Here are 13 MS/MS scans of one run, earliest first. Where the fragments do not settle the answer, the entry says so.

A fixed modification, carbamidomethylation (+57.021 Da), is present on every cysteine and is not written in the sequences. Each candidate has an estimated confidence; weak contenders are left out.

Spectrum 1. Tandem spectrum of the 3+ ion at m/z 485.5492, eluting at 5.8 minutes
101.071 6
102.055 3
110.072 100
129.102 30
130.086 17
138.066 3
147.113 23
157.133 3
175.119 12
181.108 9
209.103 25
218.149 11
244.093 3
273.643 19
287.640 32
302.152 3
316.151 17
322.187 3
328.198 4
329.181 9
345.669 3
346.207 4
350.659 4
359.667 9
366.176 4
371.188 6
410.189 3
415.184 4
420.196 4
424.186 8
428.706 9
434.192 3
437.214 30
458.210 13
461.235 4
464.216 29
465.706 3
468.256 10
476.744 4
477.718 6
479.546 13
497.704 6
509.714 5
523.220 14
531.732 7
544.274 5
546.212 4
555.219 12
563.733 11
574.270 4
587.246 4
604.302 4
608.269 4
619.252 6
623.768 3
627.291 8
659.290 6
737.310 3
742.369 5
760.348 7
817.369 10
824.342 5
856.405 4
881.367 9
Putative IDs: {"HAIDHGSEM[Oxidation]DQAK": "near certain, 99%"}
Matched intensity: 77%
Fragment ions:
101.071 6 imm Q
102.055 3 imm E
110.072 100 imm H
129.102 30 y1-H2O
130.086 17 y1-NH3
138.066 3 ?
147.113 23 y1
157.133 3 ?
175.119 12 ?
181.108 9 a2
209.103 25 b2
218.149 11 y2
244.093 3 int(DQ)
273.643 19 ?
287.640 32 b5^2
302.152 3 ?
316.151 17 b6^2
322.187 3 b3
328.198 4 y3-H2O
329.181 9 y3-NH3
345.669 3 ?
346.207 4 y3
350.659 4 b7-H2O^2
359.667 9 b7^2
366.176 4 int(IDH)
371.188 6 ?
410.189 3 ?
415.184 4 b8-H2O^2
420.196 4 ?
424.186 8 b8^2
428.706 9 ?
434.192 3 ?
437.214 30 b4
458.210 13 ?
461.235 4 y4
464.216 29 p-CH4SO^3
465.706 3 ?
468.256 10 ?
476.744 4 ?
477.718 6 y9-CH4SO^2
479.546 13 p-H2O^3
497.704 6 b9^2
509.714 5 y9^2
523.220 14 ?
531.732 7 ?
544.274 5 y5-CH4SO
546.212 4 b10-H2O^2
555.219 12 b10^2
563.733 11 ?
574.270 4 b5
587.246 4 ?
604.302 4 ?
608.269 4 y5
619.252 6 b11^2
623.768 3 y11^2
627.291 8 y12-CH4SO^2
659.290 6 y12^2
737.310 3 y6
742.369 5 ?
760.348 7 y7-CH4SO
817.369 10 y8-CH4SO
824.342 5 y7
856.405 4 ?
881.367 9 y8

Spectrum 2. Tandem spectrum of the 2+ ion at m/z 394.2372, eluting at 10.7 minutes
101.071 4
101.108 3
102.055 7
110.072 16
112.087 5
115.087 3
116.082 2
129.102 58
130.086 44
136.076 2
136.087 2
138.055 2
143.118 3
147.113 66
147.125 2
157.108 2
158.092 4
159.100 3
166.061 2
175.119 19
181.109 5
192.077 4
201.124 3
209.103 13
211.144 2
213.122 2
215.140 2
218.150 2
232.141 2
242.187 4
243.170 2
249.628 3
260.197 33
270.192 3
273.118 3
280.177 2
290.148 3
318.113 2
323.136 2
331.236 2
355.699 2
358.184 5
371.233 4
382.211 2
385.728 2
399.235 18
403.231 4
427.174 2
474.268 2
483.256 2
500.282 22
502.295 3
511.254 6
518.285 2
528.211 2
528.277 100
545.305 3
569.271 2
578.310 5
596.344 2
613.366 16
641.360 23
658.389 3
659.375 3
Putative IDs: unassigned

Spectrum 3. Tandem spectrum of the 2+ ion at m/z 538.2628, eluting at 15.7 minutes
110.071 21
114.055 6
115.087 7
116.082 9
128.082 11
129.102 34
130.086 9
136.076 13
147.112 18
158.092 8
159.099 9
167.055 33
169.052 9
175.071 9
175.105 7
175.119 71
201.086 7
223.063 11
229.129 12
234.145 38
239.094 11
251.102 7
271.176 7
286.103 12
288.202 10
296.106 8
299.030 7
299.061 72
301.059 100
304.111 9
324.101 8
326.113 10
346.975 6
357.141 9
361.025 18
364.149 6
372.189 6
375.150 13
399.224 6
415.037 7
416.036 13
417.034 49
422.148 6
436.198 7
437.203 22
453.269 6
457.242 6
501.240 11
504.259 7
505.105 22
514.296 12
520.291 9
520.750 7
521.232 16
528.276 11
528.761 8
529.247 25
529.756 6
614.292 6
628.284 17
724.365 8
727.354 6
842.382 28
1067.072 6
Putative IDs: {"VRCPDVDSK": "likely, 75%", "something else": "long shot, 25%"}
Fragment ions:
110.071 21 ?
114.055 6 ?
115.087 7 ?
116.082 9 ?
128.082 11 ?
129.102 34 y1-H2O
130.086 9 y1-NH3
136.076 13 ?
147.112 18 y1
158.092 8 ?
159.099 9 ?
167.055 33 ?
169.052 9 ?
175.071 9 ?
175.105 7 ?
175.119 71 ?
201.086 7 ?
223.063 11 ?
229.129 12 ?
234.145 38 y2
239.094 11 ?
251.102 7 ?
271.176 7 ?
286.103 12 ?
288.202 10 ?
296.106 8 ?
299.030 7 ?
299.061 72 ?
301.059 100 ?
304.111 9 ?
324.101 8 ?
326.113 10 ?
346.975 6 ?
357.141 9 ?
361.025 18 ?
364.149 6 ?
372.189 6 ?
375.150 13 ?
399.224 6 ?
415.037 7 ?
416.036 13 ?
417.034 49 ?
422.148 6 ?
436.198 7 ?
437.203 22 ?
453.269 6 ?
457.242 6 ?
501.240 11 ?
504.259 7 ?
505.105 22 ?
514.296 12 ?
520.291 9 ?
520.750 7 ?
521.232 16 ?
528.276 11 ?
528.761 8 ?
529.247 25 ?
529.756 6 p-NH3^2
614.292 6 ?
628.284 17 b5
724.365 8 ?
727.354 6 b6
842.382 28 b7
1067.072 6 ?

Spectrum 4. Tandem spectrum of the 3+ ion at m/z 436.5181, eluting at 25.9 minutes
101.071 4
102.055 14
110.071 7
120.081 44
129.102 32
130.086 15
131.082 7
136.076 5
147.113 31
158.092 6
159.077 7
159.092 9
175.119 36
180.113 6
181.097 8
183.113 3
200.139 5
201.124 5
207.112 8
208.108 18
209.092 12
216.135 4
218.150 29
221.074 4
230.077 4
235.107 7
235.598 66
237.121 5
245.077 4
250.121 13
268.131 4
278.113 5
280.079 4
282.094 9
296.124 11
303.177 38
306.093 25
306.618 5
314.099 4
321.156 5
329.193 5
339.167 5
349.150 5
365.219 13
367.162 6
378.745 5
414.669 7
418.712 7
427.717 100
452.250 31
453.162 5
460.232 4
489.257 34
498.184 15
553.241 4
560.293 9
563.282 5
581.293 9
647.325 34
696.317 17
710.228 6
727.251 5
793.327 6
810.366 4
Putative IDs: not identified

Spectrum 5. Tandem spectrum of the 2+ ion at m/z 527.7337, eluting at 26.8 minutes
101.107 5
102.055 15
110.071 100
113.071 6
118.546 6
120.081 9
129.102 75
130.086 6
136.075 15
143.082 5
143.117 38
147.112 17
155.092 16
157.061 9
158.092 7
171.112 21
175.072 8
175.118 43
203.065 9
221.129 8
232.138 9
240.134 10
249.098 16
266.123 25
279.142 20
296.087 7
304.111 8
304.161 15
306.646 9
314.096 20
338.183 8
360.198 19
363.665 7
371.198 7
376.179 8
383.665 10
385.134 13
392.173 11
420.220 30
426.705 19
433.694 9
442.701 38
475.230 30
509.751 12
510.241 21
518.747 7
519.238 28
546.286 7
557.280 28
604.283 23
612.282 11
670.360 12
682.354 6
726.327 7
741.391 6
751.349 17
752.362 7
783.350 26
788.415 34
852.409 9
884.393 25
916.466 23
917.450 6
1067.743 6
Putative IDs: {"SDTFEHYR": "likely, 70%", "something else": "long shot, 30%"}
Fragment ions:
101.107 5 ?
102.055 15 imm E
110.071 100 imm H
113.071 6 ?
118.546 6 ?
120.081 9 imm F
129.102 75 ?
130.086 6 ?
136.075 15 imm Y
143.082 5 ?
143.117 38 ?
147.112 17 ?
155.092 16 ?
157.061 9 ?
158.092 7 y1-NH3
171.112 21 ?
175.072 8 a2
175.118 43 y1
203.065 9 b2
221.129 8 ?
232.138 9 ?
240.134 10 ?
249.098 16 ?
266.123 25 ?
279.142 20 ?
296.087 7 ?
304.111 8 b3
304.161 15 ?
306.646 9 ?
314.096 20 ?
338.183 8 y2
360.198 19 ?
363.665 7 ?
371.198 7 ?
376.179 8 y5^2
383.665 10 ?
385.134 13 ?
392.173 11 ?
420.220 30 ?
426.705 19 y6^2
433.694 9 ?
442.701 38 ?
475.230 30 ?
509.751 12 ?
510.241 21 ?
518.747 7 ?
519.238 28 ?
546.286 7 ?
557.280 28 ?
604.283 23 y4
612.282 11 ?
670.360 12 ?
682.354 6 ?
726.327 7 ?
741.391 6 ?
751.349 17 y5
752.362 7 ?
783.350 26 ?
788.415 34 ?
852.409 9 y6
884.393 25 ?
916.466 23 ?
917.450 6 ?
1067.743 6 ?

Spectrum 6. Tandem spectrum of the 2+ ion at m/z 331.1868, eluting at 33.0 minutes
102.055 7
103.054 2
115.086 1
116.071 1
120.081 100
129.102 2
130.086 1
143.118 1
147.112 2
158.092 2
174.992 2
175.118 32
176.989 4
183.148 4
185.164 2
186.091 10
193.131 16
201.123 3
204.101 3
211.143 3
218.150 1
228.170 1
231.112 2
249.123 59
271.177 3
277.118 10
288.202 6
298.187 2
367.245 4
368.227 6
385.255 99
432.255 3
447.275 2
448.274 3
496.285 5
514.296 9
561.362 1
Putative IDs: no peptide assigned

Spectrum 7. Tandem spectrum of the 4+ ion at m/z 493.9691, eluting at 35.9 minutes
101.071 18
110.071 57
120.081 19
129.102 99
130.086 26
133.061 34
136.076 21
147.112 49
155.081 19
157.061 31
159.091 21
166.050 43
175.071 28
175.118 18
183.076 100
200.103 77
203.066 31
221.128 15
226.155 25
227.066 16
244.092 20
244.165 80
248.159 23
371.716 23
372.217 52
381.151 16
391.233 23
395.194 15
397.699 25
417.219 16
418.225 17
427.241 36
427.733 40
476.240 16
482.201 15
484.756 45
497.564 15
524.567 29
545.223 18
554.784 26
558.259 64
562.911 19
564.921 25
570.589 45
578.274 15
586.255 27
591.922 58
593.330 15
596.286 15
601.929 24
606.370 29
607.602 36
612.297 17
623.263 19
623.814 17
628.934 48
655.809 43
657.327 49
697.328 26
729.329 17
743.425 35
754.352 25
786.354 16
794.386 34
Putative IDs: {"AQSDNM[Oxidation]SDKWHVYM[Oxidation]TK": "near certain, 99%"}
Matched intensity: 49%
Fragment ions:
101.071 18 imm Q
110.071 57 imm H
120.081 19 ?
129.102 99 y1-H2O
130.086 26 y1-NH3
133.061 34 ?
136.076 21 imm Y
147.112 49 y1
155.081 19 ?
157.061 31 ?
159.091 21 imm W
166.050 43 ?
175.071 28 ?
175.118 18 ?
183.076 100 b2-NH3
200.103 77 b2
203.066 31 ?
221.128 15 ?
226.155 25 ?
227.066 16 ?
244.092 20 ?
244.165 80 ?
248.159 23 y2
371.716 23 ?
372.217 52 ?
381.151 16 ?
391.233 23 ?
395.194 15 y3
397.699 25 y6^2
417.219 16 ?
418.225 17 ?
427.241 36 ?
427.733 40 ?
476.240 16 ?
482.201 15 ?
484.756 45 ?
497.564 15 ?
524.567 29 y12^3
545.223 18 ?
554.784 26 y8^2
558.259 64 y4
562.911 19 y13^3
564.921 25 ?
570.589 45 ?
578.274 15 ?
586.255 27 ?
591.922 58 y14^3
593.330 15 y5-CH4SO
596.286 15 ?
601.929 24 ?
606.370 29 ?
607.602 36 ?
612.297 17 y9^2
623.263 19 ?
623.814 17 y10-CH4SO^2
628.934 48 ?
655.809 43 y10^2
657.327 49 y5
697.328 26 y11-CH4SO^2
729.329 17 y11^2
743.425 35 ?
754.352 25 y12-CH4SO^2
786.354 16 y12^2
794.386 34 y6

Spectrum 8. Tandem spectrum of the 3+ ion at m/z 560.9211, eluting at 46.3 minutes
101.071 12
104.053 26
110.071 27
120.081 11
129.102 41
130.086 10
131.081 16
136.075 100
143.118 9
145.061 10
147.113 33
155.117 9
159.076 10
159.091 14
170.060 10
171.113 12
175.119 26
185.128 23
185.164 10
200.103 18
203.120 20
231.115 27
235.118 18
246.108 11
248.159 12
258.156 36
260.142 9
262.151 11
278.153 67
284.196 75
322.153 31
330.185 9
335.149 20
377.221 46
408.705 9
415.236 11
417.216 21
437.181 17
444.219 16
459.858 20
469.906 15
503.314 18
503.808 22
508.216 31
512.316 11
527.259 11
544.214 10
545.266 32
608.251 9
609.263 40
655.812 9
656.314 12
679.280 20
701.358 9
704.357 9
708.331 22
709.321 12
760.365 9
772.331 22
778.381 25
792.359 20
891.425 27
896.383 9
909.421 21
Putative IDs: {"SGTPHLQGMYTADM[Oxidation]R": "near certain, 99%"}
Matched intensity: 39%
Organism: Marchantia polymorpha
Fragment ions:
101.071 12 imm Q
104.053 26 imm M
110.071 27 imm H
120.081 11 ?
129.102 41 ?
130.086 10 ?
131.081 16 ?
136.075 100 imm Y
143.118 9 ?
145.061 10 b2
147.113 33 ?
155.117 9 ?
159.076 10 ?
159.091 14 ?
170.060 10 ?
171.113 12 ?
175.119 26 y1
185.128 23 ?
185.164 10 ?
200.103 18 ?
203.120 20 ?
231.115 27 ?
235.118 18 ?
246.108 11 b3
248.159 12 ?
258.156 36 y2-CH4SO
260.142 9 ?
262.151 11 ?
278.153 67 ?
284.196 75 ?
322.153 31 y2
330.185 9 ?
335.149 20 ?
377.221 46 ?
408.705 9 ?
415.236 11 ?
417.216 21 ?
437.181 17 y3
444.219 16 y4-CH4SO
459.858 20 ?
469.906 15 ?
503.314 18 ?
503.808 22 ?
508.216 31 y4
512.316 11 ?
527.259 11 ?
544.214 10 ?
545.266 32 y5-CH4SO
608.251 9 ?
609.263 40 y5
655.812 9 ?
656.314 12 ?
679.280 20 ?
701.358 9 ?
704.357 9 ?
708.331 22 y6-CH4SO
709.321 12 y12-H2O^2
760.365 9 b8-H2O
772.331 22 y6
778.381 25 b8
792.359 20 ?
891.425 27 ?
896.383 9 ?
909.421 21 b9

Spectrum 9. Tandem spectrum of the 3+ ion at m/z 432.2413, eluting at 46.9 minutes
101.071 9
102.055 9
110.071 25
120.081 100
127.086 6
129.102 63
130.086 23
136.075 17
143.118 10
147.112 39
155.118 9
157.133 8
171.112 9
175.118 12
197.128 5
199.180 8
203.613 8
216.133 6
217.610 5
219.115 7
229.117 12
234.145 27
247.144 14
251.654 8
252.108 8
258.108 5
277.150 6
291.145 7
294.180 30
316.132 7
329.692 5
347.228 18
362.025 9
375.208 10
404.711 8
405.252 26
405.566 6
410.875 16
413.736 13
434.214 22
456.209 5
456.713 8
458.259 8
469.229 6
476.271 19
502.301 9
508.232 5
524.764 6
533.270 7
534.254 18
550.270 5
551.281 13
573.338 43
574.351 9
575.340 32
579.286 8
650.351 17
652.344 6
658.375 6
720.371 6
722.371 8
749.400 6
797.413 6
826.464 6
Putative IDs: {"KIYPAM[Oxidation]VELSK": "near certain, 99%"}
Matched intensity: 43%
Fragment ions:
101.071 9 ?
102.055 9 imm E
110.071 25 ?
120.081 100 ?
127.086 6 ?
129.102 63 y1-H2O
130.086 23 y1-NH3
136.075 17 imm Y
143.118 10 ?
147.112 39 y1
155.118 9 ?
157.133 8 ?
171.112 9 ?
175.118 12 ?
197.128 5 ?
199.180 8 ?
203.613 8 ?
216.133 6 y2-H2O
217.610 5 ?
219.115 7 ?
229.117 12 ?
234.145 27 y2
247.144 14 ?
251.654 8 b4^2
252.108 8 ?
258.108 5 ?
277.150 6 ?
291.145 7 ?
294.180 30 ?
316.132 7 int(PAM[Oxidation])
329.692 5 ?
347.228 18 y3
362.025 9 ?
375.208 10 ?
404.711 8 ?
405.252 26 b3
405.566 6 ?
410.875 16 ?
413.736 13 ?
434.214 22 ?
456.209 5 ?
456.713 8 ?
458.259 8 y4-H2O
469.229 6 ?
476.271 19 y4
502.301 9 b4
508.232 5 ?
524.764 6 ?
533.270 7 ?
534.254 18 ?
550.270 5 ?
551.281 13 ?
573.338 43 b5
574.351 9 ?
575.340 32 y5
579.286 8 ?
650.351 17 ?
652.344 6 ?
658.375 6 y6-CH4SO
720.371 6 b6
722.371 8 y6
749.400 6 ?
797.413 6 ?
826.464 6 y8-CH4SO

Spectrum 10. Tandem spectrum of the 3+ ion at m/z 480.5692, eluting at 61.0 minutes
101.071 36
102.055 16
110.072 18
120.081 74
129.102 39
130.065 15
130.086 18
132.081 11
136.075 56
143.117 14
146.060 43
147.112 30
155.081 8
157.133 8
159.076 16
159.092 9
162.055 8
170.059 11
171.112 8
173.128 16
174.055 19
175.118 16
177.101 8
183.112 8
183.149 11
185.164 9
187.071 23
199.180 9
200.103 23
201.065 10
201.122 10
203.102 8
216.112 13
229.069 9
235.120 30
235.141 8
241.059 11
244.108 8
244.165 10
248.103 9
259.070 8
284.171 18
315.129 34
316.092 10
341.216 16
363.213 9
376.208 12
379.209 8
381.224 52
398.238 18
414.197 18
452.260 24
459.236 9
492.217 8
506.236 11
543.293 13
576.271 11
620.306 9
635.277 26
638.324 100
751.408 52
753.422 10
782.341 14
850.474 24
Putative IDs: {"REGYEFM[Oxidation]IGPPK": "very likely, 85%", "something else": "long shot, 15%"}
Matched intensity: 28%
Organism: Marchantia polymorpha
Fragment ions:
101.071 36 ?
102.055 16 imm E
110.072 18 ?
120.081 74 imm F
129.102 39 y1-H2O
130.065 15 ?
130.086 18 y1-NH3
132.081 11 ?
136.075 56 imm Y
143.117 14 ?
146.060 43 ?
147.112 30 y1
155.081 8 ?
157.133 8 ?
159.076 16 ?
159.092 9 ?
162.055 8 ?
170.059 11 ?
171.112 8 y3^2
173.128 16 ?
174.055 19 ?
175.118 16 ?
177.101 8 ?
183.112 8 ?
183.149 11 ?
185.164 9 ?
187.071 23 ?
199.180 9 ?
200.103 23 ?
201.065 10 ?
201.122 10 ?
203.102 8 ?
216.112 13 ?
229.069 9 ?
235.120 30 ?
235.141 8 ?
241.059 11 ?
244.108 8 ?
244.165 10 y2
248.103 9 ?
259.070 8 ?
284.171 18 ?
315.129 34 ?
316.092 10 ?
341.216 16 y3
363.213 9 ?
376.208 12 ?
379.209 8 ?
381.224 52 ?
398.238 18 y4
414.197 18 ?
452.260 24 ?
459.236 9 p-CH4SO^3
492.217 8 ?
506.236 11 b4
543.293 13 ?
576.271 11 ?
620.306 9 ?
635.277 26 b5
638.324 100 ?
751.408 52 ?
753.422 10 ?
782.341 14 b6
850.474 24 ?

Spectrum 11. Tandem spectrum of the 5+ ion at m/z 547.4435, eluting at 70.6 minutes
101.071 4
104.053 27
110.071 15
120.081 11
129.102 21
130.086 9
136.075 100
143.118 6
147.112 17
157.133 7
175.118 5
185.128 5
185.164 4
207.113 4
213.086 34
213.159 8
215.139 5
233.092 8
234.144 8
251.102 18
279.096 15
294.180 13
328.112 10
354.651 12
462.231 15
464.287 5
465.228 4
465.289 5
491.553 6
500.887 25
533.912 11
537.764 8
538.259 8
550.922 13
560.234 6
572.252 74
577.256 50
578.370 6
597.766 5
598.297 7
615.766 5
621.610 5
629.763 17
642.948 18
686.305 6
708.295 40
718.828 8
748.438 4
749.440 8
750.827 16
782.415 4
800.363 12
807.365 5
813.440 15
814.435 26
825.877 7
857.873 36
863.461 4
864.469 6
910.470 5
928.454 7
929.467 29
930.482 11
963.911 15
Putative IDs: {"HM[Oxidation]DDLVGHAEHLEVDPDVMDNNSK": "very likely, 90%"}
Matched intensity: 55%
Organism: Marchantia polymorpha
Fragment ions:
101.071 4 ?
104.053 27 imm M
110.071 15 imm H
120.081 11 ?
129.102 21 y1-H2O
130.086 9 y1-NH3
136.075 100 ?
143.118 6 ?
147.112 17 y1
157.133 7 ?
175.118 5 ?
185.128 5 ?
185.164 4 int(LV-CO)
207.113 4 ?
213.086 34 int(DP)
213.159 8 int(LV)
215.139 5 ?
233.092 8 ?
234.144 8 y2
251.102 18 ?
279.096 15 ?
294.180 13 ?
328.112 10 int(DPD)
354.651 12 y6^2
462.231 15 y4
464.287 5 ?
465.228 4 ?
465.289 5 ?
491.553 6 ?
500.887 25 b13^3
533.912 11 b14^3
537.764 8 ?
538.259 8 ?
550.922 13 ?
560.234 6 y5-NH3
572.252 74 b15^3
577.256 50 y5
578.370 6 ?
597.766 5 ?
598.297 7 ?
615.766 5 ?
621.610 5 ?
629.763 17 b11^2
642.948 18 b17^3
686.305 6 b12^2
708.295 40 y6
718.828 8 ?
748.438 4 ?
749.440 8 ?
750.827 16 b13^2
782.415 4 ?
800.363 12 b14^2
807.365 5 y7
813.440 15 ?
814.435 26 ?
825.877 7 ?
857.873 36 b15^2
863.461 4 ?
864.469 6 ?
910.470 5 ?
928.454 7 ?
929.467 29 ?
930.482 11 ?
963.911 15 b17^2

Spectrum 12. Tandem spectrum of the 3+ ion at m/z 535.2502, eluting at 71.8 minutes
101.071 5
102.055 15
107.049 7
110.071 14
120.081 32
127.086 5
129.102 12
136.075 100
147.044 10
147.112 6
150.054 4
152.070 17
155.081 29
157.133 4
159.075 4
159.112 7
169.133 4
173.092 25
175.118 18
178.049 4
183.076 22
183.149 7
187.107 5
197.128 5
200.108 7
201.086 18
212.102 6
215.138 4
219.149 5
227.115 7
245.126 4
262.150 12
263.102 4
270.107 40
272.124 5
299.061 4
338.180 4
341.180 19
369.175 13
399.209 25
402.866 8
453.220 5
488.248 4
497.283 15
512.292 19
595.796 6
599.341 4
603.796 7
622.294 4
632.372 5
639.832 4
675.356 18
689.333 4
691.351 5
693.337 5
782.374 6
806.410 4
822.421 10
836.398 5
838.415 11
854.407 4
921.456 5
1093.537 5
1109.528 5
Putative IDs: unassigned

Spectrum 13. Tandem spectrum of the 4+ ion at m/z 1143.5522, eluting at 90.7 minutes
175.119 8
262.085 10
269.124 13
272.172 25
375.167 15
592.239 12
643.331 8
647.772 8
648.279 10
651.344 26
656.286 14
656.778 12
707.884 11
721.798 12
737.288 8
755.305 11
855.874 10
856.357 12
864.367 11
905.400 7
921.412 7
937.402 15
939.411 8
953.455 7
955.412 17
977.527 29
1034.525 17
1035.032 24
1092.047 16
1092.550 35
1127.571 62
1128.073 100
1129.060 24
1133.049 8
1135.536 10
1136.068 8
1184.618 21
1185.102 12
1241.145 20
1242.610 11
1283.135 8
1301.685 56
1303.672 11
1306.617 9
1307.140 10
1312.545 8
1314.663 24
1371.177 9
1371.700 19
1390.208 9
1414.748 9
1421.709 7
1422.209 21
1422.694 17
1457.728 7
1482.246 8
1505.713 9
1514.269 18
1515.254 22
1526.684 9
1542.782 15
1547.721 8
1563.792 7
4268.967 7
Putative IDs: no confident match

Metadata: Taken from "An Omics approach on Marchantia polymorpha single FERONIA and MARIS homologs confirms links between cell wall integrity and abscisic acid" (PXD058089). The biological source of the sample is Marchantia polymorpha. Recorded for this sample: run type: fraction series; material: thallus with rhizoids; pooled conditions: Tak-1, Tak-2, Mpfer-1, Mpmri-1; extract: strong cation exchange fractionation; fraction: SCX fraction 8. Protease used: trypsin. Acquisition details: instrument Q Exactive Plus, fragmentation HCD.